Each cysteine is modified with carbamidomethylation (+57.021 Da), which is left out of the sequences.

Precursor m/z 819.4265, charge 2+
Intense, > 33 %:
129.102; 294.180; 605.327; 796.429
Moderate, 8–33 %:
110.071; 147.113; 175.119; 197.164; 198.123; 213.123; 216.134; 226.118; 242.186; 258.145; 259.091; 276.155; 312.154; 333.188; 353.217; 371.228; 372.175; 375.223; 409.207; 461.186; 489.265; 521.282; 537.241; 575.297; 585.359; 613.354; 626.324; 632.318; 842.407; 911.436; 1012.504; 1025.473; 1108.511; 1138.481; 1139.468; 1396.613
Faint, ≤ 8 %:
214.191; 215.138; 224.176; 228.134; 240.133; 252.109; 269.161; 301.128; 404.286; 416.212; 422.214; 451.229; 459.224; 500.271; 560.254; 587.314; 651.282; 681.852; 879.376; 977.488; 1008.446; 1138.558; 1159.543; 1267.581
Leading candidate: KIEEINN[Deamidated]GLHNVEK (firm)
Modifications: deamidation on N7
Chemical formula: C70H116N20O25
Cleavages seen: 10 of 13
Source protein: Nesprin-2 (SYNE2, Q8WXH0)
Species: Homo sapiens
Precursor neutral mass: 1636.838 Da
Order not fixed by the main ion series: K1-I2, N6-N7, G8-L9
Matched peaks: y1 +K at 147.113; y2 +E at 276.155; y3 +V at 375.223; y4 +N at 489.265; y5 +H at 626.324; y7 +GL at 796.429; b2 +KI at 242.186; b3 +E at 371.228; b4 +E at 500.271; b5 +I at 613.354; b10^2 at 575.297; b11^2 +N at 632.318; b12^2 +V at 681.852; y1-H2O at 129.102; y2-H2O at 258.145; b2-H2O at 224.176; b3-H2O at 353.217; a2 at 214.191; a5 at 585.359; internal IEE at 372.175; internal GLHN at 422.214; H immonium at 110.071

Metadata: Sample species: Homo sapiens. The sample: clinical group: histologically normal; time: adult; material: CD8+ T cells; extract: basic reversed-phase peptide fractionation; method: basic reversed-phase fractionation, LTQ Orbitrap Elite; fraction: 21. Protein digestion was performed with trypsin. The spectra were recorded with HCD fragmentation.